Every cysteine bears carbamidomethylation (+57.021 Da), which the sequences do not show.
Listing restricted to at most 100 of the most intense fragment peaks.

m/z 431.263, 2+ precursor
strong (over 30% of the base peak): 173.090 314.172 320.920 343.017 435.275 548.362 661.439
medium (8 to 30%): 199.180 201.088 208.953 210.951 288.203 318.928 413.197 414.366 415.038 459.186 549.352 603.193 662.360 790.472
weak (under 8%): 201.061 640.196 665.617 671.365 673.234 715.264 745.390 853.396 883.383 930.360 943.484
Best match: AELLFLR
Confidence: 99%
Mods: none
Theoretical neutral mass: 860.5120 Da
Matched intensity: 54%
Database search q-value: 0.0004
Neutral mass: 860.511 Da
Order not shown by the fragments: L6-R7
Peaks accounted for:
- a2, 173.090
- b2, 201.088
- y2, 288.203
- b3, 314.172
- y3, 435.275
- y4, 548.362
- y5, 661.439
- y6, 790.472

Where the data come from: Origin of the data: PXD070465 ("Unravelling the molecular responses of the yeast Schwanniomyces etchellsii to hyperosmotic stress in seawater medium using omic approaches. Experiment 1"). Experimental condition: organism: Schwanniomyces etchellsii; strain: CECT 11406; material: yeast cells. enzyme=trypsin. MS used: TripleTOF 6600+.